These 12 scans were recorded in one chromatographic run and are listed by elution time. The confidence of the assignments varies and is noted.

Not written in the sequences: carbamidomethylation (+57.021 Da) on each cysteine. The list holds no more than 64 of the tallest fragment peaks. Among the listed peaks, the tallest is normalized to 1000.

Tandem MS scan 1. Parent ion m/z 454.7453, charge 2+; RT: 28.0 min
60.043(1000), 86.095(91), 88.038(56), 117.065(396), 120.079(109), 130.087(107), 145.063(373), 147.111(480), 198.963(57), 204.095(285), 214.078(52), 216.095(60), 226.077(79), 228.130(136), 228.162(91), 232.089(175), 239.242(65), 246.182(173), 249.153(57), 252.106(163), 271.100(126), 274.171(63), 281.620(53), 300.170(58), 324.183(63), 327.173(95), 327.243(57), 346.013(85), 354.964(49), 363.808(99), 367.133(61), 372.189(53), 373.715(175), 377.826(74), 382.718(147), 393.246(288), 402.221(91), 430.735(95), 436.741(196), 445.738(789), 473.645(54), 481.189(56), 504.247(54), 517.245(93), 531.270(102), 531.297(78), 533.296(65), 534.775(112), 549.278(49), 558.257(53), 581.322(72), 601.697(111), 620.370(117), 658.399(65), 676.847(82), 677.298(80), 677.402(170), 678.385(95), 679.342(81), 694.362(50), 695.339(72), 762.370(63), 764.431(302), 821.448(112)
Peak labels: S immonium (60.04), L/I immonium (86.10), a2 (117.07), F immonium (120.08), y1-NH3 (130.09), b2 (145.06), y1 (147.11), a3 (204.10), b3-H2O (214.08), b3 (232.09), y2 (246.18), b4-H2O (271.10), int SGNI (372.19), y7-H2O²⁺ (373.72), y7²⁺ (382.72), y3 (393.25), y8-H2O²⁺ (402.22), parent-H2O²⁺ (445.74), y5 (620.37), y6 (677.40), b8 (762.37), y7 (764.43), y8 (821.45)
Proposed sequence: SGSGNIFVK
Estimated confidence: 0.99
Molecular formula: C40H65N11O13
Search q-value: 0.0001
Precursor neutral mass: 907.476 Da

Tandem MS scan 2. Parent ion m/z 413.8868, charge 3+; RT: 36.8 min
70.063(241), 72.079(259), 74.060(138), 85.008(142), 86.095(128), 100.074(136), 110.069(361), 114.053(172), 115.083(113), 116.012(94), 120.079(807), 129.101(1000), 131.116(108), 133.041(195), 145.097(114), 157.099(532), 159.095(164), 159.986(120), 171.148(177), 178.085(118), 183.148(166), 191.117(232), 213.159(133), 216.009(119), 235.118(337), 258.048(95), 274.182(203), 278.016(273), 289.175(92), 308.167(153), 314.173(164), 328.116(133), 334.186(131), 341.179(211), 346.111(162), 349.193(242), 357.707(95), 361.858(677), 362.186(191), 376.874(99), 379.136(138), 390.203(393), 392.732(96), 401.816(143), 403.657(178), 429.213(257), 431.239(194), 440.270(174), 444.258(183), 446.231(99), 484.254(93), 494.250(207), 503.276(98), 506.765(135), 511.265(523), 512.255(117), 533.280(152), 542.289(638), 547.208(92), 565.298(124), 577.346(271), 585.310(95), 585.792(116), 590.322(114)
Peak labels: P immonium (70.06), V immonium (72.08), y1²⁺ (74.06), H immonium (110.07), F immonium (120.08), y1-H2O (129.10), C(cam) immonium (133.04), a2 (191.12), y5²⁺ (289.18), int VPH (334.19), y9³⁺ (341.18), b3 (379.14), y10³⁺ (390.20), int PHVP (431.24), y9²⁺ (511.27), y5 (577.35)
Proposed sequence: AFCNAVPHVPK
Estimated confidence: 0.65
Precursor neutral mass: 1238.639 Da

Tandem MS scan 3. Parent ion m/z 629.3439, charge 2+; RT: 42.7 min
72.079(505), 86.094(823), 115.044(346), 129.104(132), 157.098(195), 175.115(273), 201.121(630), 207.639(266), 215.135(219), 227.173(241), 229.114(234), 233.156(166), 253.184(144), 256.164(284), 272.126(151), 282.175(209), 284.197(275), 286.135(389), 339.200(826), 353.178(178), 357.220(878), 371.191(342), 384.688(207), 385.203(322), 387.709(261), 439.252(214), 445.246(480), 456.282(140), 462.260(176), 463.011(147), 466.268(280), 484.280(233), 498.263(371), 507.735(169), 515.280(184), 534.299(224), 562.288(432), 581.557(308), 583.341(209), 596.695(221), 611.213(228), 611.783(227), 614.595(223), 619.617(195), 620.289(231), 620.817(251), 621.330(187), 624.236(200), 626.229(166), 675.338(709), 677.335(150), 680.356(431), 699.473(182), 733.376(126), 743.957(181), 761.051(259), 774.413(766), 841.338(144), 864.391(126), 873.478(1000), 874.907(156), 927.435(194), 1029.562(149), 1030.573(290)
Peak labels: V immonium (72.08), L/I immonium (86.09), y1 (175.12), a2 (201.12), b2 (229.11), int GVV (256.16), b3 (286.14), int DGVV (371.19), b4 (385.20), y7²⁺ (387.71), a5 (456.28), b5-H2O (466.27), b5 (484.28), y10²⁺ (515.28), b6 (583.34), parent-NH3²⁺ (620.82), y6 (675.34), b7-NH3 (680.36), y7 (774.41), y8 (873.48), y10 (1029.56)
Proposed sequence: LDGVVVNGSLER
Estimated confidence: 0.90
Molecular formula: C53H92N16O19
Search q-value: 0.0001
Precursor neutral mass: 1256.673 Da

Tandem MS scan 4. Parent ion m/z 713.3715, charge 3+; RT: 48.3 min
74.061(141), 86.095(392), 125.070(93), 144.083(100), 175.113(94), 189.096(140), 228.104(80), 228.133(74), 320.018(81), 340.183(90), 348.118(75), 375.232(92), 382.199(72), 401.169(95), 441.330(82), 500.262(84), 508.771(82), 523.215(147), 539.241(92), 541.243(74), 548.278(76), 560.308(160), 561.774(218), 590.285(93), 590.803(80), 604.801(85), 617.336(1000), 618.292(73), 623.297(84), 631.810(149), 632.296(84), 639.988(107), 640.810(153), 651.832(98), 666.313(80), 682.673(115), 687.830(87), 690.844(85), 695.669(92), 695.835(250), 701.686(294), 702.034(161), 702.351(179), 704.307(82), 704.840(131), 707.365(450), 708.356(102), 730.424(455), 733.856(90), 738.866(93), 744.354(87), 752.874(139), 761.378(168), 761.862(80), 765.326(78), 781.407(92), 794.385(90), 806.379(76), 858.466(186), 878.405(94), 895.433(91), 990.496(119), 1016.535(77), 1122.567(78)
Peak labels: L/I immonium (86.10), int LN (228.13), y3 (375.23), y10-NH3²⁺ (500.26), y10²⁺ (508.77), b5 (523.22), y5 (560.31), b11²⁺ (561.77), b12²⁺ (590.29), y6 (617.34), b13-H2O²⁺ (631.81), b13-NH3²⁺ (632.30), b13²⁺ (640.81), b14-H2O²⁺ (695.84), b14²⁺ (704.84), parent-H2O³⁺ (707.37), y7 (730.42), b15-NH3²⁺ (752.87), b15²⁺ (761.38), b8 (794.39), y8 (858.47), b9-NH3 (878.41), b9 (895.43), b10-H2O (990.50), y10 (1016.54), b11 (1122.57)
Proposed sequence: ANAEHALSTLNGTQLGGQSIR
Estimated confidence: 0.90
Molecular formula: C88H148N30O32
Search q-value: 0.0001
Precursor neutral mass: 2137.093 Da

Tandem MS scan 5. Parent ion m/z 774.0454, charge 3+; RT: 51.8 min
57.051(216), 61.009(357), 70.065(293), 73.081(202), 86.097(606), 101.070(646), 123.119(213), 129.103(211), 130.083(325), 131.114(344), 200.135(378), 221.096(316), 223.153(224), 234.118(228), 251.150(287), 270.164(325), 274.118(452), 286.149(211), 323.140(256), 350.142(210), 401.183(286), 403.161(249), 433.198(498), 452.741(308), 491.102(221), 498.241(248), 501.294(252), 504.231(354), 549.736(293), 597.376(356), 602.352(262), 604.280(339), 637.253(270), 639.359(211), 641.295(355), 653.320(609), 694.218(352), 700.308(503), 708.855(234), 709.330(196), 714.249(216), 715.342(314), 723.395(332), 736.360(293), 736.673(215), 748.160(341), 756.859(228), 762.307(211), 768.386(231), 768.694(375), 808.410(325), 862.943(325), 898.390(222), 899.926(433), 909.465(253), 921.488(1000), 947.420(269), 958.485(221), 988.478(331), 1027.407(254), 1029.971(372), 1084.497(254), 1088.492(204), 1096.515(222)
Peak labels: P immonium (70.07), L/I immonium (86.10), Q immonium (101.07), y1-H2O (129.10), y1-NH3 (130.08), b2 (274.12), int PSMS (403.16), y4 (433.20), b8-NH3²⁺ (452.74), y5 (504.23), y6 (641.30), b12-H2O²⁺ (653.32), y13²⁺ (700.31), b6 (709.33), y14²⁺ (756.86), b7 (808.41), y16²⁺ (862.94), y8 (898.39), b16-H2O²⁺ (899.93), b8 (921.49), y18²⁺ (988.48), b19²⁺ (1029.97), y10 (1084.50)
Proposed sequence: ICANHLVLPSMSVQEHAGNDK
Estimated confidence: 0.90
Molecular formula: C97H158N30O32S2
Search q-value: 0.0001
Precursor neutral mass: 2319.114 Da

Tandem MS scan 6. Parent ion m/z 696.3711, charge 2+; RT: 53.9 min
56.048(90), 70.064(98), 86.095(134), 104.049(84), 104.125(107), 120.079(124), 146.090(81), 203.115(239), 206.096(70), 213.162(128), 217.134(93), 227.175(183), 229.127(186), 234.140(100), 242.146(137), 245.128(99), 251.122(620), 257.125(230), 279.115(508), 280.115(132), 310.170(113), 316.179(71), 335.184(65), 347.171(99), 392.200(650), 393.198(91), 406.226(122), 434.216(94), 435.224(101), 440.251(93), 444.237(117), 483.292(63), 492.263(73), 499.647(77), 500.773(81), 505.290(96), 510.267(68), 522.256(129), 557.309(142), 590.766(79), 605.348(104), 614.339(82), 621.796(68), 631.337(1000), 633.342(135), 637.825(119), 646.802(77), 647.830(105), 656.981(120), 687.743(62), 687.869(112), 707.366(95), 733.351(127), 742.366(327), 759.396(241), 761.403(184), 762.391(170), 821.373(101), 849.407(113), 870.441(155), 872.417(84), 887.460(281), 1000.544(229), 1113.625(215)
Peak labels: P immonium (70.06), L/I immonium (86.10), F immonium (120.08), int LL (227.18), a2 (251.12), int QQ (257.13), b2 (279.12), y7²⁺ (316.18), b3 (392.20), y4 (406.23), y9-H2O²⁺ (435.22), y9²⁺ (444.24), int LLQQ (483.29), y10-NH3²⁺ (492.26), y10²⁺ (500.77), b4 (505.29), y11²⁺ (557.31), a5 (605.35), y7 (631.34), b5 (633.34), parent-NH3²⁺ (687.87), y8-NH3 (742.37), y8 (759.40), b6 (761.40), y9-NH3 (870.44), y9 (887.46), y10 (1000.54), y11 (1113.63)
Proposed sequence: FMLLQQPGAATSK
Estimated confidence: 0.99
Molecular formula: C62H102N16O18S
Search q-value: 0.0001
Precursor neutral mass: 1390.728 Da

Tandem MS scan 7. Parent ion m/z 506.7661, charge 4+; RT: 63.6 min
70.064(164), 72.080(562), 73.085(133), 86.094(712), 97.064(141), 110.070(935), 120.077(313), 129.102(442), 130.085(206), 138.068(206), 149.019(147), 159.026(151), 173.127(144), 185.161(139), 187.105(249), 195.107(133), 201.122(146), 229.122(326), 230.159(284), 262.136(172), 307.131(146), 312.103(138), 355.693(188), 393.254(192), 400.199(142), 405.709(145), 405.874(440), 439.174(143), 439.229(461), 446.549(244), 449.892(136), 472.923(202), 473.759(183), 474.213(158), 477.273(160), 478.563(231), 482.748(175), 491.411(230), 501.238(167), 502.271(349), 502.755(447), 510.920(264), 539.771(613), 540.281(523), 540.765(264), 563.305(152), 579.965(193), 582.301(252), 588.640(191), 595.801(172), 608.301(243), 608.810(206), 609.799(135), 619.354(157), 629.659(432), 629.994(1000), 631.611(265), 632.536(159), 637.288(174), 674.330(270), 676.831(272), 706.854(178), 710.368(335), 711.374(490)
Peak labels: P immonium (70.06), V immonium (72.08), L/I immonium (86.09), H immonium (110.07), y1-H2O (129.10), y1-NH3 (130.09), y2 (262.14), y6²⁺ (355.69), b10³⁺ (405.87), y8²⁺ (473.76), parent-H2O⁴⁺ (502.27), b9²⁺ (539.77), y5 (563.31), b10²⁺ (608.30), y16³⁺ (629.66), y6 (710.37)
Proposed sequence: HPNRPTFLDHVFSITDK
Estimated confidence: 0.90
Molecular formula: C92H138N26O26
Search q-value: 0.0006
Precursor neutral mass: 2023.035 Da

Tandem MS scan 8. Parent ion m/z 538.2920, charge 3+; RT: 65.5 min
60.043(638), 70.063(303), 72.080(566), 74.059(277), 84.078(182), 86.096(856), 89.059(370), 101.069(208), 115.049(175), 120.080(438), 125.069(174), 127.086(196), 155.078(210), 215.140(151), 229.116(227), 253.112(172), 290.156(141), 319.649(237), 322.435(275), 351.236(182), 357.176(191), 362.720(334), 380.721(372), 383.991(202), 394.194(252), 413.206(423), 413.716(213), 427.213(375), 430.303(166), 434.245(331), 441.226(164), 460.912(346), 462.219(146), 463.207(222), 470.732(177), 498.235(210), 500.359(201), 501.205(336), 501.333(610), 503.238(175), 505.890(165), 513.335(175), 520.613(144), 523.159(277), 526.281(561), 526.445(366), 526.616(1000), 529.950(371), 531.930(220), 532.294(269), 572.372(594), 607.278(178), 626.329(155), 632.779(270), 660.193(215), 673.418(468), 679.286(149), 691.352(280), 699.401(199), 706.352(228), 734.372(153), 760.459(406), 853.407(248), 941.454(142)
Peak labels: S immonium (60.04), P immonium (70.06), V immonium (72.08), y1²⁺ (74.06), L/I immonium (86.10), F immonium (120.08), b8²⁺ (427.21), y4 (430.30), b9²⁺ (470.73), y5 (501.33), parent-H2O³⁺ (532.29), y6 (572.37), int PHLGSD (607.28), y7 (673.42), b7 (706.35), y8 (760.46), b8 (853.41)
Proposed sequence: VPHLGSDFSTAAGLLK
Estimated confidence: 0.90
Molecular formula: C73H117N19O22
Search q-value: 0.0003
Precursor neutral mass: 1611.854 Da

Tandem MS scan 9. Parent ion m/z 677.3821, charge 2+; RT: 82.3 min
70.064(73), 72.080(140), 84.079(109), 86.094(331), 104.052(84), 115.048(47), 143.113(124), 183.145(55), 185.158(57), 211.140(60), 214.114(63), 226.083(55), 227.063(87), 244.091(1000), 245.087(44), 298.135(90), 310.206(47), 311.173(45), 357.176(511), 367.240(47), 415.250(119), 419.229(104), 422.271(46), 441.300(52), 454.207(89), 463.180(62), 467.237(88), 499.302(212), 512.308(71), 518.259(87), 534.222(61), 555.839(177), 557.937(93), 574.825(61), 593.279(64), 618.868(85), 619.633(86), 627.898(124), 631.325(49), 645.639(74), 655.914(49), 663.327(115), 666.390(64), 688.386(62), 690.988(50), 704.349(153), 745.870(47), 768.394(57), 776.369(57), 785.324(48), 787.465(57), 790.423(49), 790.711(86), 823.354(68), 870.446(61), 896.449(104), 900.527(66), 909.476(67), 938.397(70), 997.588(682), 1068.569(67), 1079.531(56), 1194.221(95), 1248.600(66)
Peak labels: P immonium (70.06), V immonium (72.08), L/I immonium (86.09), b2-H2O (226.08), b2-NH3 (227.06), b2 (244.09), b3 (357.18), y9²⁺ (499.30), y10²⁺ (555.84), b6 (666.39), y6 (688.39), y7 (787.47), y8 (900.53), y9 (997.59)
Proposed sequence: DQLPLVLDALEK
Estimated confidence: 0.90
Molecular formula: C61H104N14O20
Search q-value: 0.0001
Precursor neutral mass: 1352.750 Da

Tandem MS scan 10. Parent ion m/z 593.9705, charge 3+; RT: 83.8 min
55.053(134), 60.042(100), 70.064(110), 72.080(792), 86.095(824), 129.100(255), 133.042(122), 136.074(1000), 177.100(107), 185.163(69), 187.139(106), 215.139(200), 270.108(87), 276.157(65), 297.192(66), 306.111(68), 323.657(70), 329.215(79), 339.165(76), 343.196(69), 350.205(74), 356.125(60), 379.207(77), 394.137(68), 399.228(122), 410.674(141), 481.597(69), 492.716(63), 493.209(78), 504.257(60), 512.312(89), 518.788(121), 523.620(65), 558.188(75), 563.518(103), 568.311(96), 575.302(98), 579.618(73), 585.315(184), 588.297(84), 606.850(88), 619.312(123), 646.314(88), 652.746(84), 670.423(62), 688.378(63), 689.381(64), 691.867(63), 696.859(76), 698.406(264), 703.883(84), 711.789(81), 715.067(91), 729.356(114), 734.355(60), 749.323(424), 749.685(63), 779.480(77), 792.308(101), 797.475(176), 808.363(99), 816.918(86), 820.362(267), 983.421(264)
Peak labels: V immonium (72.08), L/I immonium (86.10), y2 (276.16), b3 (394.14), b4 (493.21), y4 (504.26), y5 (575.30), parent-NH3³⁺ (588.30), y6 (688.38), b7 (734.36), y16²⁺ (816.92)
Proposed sequence: FMDVIAGSGDVLADIEK
Estimated confidence: 0.90
Molecular formula: C78H126N18O27S
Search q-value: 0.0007
Precursor neutral mass: 1778.890 Da

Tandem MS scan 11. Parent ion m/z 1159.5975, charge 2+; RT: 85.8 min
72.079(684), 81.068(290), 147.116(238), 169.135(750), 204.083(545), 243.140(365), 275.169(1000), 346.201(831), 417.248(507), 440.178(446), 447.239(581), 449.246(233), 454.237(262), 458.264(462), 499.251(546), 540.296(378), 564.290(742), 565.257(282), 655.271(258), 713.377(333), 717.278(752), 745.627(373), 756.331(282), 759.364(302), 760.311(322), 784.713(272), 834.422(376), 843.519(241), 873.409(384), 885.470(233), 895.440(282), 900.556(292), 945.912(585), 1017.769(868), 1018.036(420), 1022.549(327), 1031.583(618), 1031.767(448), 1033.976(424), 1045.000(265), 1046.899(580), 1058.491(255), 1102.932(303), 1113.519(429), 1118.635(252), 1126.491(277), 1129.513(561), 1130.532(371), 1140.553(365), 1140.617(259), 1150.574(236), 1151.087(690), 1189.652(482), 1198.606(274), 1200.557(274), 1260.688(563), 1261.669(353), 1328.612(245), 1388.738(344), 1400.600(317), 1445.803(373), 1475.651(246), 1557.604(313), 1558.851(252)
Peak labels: V immonium (72.08), y1 (147.12), y3 (275.17), y4 (346.20), y5 (417.25), b5 (499.25), b7 (760.31), y9 (843.52), b8 (873.41), y10 (900.56), y21²⁺ (1018.04), y11 (1031.58), b10 (1058.49), y12 (1118.64), b11 (1129.51), parent-H2O²⁺ (1150.57), parent-NH3²⁺ (1151.09), y13 (1189.65), b12 (1200.56), y14 (1260.69), y15 (1388.74), b14-H2O (1400.60), y16 (1445.80), b15 (1475.65), y17 (1558.85)
Proposed sequence: SPVNTTCLGQAASMGSLLLAAGAK
Estimated confidence: 0.98
Molecular formula: C97H168N28O33S2
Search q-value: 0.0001
Precursor neutral mass: 2317.180 Da

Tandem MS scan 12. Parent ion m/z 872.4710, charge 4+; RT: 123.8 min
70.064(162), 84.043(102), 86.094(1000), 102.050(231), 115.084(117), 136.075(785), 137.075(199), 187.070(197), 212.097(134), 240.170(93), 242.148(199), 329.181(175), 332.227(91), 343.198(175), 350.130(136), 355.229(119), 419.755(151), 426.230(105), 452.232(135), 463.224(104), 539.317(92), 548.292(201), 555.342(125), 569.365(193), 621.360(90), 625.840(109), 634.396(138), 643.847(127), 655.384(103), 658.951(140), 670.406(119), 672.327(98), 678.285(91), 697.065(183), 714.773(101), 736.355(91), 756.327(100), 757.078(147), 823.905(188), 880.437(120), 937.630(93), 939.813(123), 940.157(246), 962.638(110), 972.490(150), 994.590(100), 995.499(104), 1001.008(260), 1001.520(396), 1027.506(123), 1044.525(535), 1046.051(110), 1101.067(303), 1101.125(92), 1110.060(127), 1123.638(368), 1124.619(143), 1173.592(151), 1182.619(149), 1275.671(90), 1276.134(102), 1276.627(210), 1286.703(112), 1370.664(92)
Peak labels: P immonium (70.06), E-H2O immonium (84.04), L/I immonium (86.09), Y immonium (136.08), int GE (187.07), b2 (242.15), int ISGA (329.18), y3 (332.23), int GEY (350.13), b3 (355.23), b5 (569.37), b6 (670.41), y14²⁺ (823.91), y15²⁺ (880.44), y26³⁺ (939.81), y17²⁺ (972.49), b10 (994.59), y18²⁺ (1001.01), y9 (1027.51), y19²⁺ (1044.53), y20²⁺ (1101.07), b11 (1123.64), y21-H2O²⁺ (1173.59), y21²⁺ (1182.62), b12 (1286.70), y12 (1370.66)
Proposed sequence: QLLLTTPGLGEYISGAILFEETLYQSTTDGKK
Estimated confidence: 0.90
Molecular formula: C158H252N36O52
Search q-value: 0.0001
Precursor neutral mass: 3485.855 Da

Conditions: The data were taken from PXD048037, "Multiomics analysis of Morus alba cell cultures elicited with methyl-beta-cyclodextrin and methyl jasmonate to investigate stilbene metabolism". Taxon: Morus alba. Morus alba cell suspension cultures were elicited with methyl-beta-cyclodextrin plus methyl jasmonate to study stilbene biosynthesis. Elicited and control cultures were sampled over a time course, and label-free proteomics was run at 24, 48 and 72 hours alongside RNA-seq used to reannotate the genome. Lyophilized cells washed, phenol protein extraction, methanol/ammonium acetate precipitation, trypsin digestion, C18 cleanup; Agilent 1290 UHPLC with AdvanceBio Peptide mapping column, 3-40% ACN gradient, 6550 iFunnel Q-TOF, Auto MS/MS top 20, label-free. Experimental condition: material: suspension culture cells; extract: total protein, phenol extraction, tryptic digest. The proteins underwent trypsin digestion. Mass spectrometer 6550 iFunnel Q-TOF LC/MS, fragmentation CID.